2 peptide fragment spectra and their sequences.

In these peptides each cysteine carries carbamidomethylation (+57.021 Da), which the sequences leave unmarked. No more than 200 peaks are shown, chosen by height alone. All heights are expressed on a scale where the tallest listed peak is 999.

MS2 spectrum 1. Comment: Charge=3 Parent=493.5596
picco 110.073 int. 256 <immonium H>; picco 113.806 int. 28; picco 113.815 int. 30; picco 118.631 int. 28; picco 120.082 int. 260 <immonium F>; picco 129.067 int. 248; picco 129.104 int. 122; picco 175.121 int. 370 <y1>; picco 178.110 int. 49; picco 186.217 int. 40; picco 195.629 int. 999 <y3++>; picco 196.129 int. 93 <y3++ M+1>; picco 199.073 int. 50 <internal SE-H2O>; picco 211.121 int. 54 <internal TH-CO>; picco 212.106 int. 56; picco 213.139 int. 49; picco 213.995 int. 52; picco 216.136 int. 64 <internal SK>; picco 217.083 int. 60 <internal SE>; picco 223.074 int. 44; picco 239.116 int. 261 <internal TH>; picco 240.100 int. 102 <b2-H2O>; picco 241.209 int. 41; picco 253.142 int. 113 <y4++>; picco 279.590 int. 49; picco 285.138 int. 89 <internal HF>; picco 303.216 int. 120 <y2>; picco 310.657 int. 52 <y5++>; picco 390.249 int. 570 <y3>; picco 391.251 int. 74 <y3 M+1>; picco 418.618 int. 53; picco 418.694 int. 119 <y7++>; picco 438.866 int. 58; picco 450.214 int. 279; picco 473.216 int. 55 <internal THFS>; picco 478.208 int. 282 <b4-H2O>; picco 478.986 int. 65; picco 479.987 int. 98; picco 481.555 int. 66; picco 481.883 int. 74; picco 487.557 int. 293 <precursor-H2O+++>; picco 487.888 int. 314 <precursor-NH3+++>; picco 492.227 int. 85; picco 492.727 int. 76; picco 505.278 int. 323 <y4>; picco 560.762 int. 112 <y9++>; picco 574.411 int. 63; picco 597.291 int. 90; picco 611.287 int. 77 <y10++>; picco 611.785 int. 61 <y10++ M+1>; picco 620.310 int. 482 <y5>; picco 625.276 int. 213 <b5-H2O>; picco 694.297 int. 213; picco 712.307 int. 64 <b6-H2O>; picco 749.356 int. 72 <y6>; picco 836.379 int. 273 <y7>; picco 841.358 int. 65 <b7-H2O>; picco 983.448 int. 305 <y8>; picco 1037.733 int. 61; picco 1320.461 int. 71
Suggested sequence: EQTHFSEDDSKR
Confidence in the match: high

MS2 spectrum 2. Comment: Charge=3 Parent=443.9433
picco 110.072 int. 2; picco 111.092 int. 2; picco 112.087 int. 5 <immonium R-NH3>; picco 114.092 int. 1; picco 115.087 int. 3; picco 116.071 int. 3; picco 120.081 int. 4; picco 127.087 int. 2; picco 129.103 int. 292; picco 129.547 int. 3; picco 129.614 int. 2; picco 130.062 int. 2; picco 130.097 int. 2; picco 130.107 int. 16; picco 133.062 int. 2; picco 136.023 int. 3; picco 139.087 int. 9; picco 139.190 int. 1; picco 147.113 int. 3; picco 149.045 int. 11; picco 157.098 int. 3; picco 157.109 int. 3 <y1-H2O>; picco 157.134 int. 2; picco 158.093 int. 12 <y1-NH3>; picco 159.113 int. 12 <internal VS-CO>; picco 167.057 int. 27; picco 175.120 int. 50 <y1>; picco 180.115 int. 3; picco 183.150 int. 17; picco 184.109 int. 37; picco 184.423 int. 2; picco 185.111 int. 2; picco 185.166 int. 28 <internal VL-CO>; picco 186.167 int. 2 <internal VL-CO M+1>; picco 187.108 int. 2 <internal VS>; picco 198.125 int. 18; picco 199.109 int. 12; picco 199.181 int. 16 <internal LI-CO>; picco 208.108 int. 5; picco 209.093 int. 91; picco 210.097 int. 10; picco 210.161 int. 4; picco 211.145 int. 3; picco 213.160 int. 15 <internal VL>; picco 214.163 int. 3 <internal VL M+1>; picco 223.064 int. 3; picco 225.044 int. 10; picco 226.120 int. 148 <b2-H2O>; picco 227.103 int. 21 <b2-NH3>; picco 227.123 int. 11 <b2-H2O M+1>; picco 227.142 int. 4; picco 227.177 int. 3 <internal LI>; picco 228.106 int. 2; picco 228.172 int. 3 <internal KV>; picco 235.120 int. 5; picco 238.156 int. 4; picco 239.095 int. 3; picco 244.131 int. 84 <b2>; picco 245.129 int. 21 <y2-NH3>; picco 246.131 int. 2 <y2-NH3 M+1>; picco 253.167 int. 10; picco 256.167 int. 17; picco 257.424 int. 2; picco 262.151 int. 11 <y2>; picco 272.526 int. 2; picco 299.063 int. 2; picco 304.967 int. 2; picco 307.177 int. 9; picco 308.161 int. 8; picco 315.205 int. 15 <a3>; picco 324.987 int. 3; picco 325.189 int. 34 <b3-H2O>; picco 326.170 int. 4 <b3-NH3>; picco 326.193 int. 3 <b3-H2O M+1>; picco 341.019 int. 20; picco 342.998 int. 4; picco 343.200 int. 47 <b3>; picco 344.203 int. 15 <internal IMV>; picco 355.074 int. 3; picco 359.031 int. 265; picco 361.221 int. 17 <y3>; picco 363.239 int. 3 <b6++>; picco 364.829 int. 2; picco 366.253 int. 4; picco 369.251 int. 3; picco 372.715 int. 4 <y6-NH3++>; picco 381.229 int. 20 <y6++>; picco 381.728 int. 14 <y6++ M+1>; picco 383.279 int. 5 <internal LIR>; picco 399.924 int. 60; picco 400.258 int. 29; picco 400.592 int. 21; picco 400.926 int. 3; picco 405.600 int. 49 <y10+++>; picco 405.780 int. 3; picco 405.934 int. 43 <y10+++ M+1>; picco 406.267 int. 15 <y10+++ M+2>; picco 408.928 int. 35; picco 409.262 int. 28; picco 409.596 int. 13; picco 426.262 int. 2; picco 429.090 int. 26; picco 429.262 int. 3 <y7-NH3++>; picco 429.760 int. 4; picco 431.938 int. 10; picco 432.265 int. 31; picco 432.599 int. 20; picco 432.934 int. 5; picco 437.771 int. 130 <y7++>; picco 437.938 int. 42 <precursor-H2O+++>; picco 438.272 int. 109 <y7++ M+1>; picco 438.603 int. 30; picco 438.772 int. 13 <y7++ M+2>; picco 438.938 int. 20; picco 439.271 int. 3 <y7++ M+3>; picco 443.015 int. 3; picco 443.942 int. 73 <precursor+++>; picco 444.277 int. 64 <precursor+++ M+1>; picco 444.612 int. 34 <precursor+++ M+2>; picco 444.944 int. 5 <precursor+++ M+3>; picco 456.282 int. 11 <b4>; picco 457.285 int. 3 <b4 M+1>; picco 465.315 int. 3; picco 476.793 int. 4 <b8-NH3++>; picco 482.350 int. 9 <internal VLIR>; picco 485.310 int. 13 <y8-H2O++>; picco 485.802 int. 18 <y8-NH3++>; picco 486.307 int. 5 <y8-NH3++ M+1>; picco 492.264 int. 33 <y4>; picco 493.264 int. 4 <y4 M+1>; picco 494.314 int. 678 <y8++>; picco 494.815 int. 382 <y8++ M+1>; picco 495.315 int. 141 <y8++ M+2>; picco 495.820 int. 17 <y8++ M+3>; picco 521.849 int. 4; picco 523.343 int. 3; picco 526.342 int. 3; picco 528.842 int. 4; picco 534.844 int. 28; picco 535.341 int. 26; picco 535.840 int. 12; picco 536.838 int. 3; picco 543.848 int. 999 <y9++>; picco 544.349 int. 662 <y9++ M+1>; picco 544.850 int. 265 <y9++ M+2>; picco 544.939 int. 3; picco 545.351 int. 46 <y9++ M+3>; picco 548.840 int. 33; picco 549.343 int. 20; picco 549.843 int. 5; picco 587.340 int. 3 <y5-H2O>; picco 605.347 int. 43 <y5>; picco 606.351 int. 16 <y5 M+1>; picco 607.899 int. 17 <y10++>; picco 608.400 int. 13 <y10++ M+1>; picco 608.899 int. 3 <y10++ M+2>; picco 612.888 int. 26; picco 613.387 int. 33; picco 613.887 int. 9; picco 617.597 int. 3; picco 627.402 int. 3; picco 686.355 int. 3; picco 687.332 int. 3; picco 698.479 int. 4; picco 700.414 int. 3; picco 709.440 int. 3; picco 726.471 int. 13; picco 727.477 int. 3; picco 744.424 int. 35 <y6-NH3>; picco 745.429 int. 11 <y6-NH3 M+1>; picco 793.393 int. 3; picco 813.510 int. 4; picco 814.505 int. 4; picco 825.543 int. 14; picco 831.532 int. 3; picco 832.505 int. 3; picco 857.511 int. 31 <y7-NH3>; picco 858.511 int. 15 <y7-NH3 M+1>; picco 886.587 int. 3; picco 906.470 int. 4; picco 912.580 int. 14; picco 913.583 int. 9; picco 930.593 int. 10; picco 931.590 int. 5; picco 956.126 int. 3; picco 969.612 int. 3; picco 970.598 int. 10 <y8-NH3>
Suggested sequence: DKVLIRIMVSR
Confidence in the match: high

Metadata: The sample was taken from Homo sapiens. Proteins were digested with trypsin. Fragmentation technique: HCD.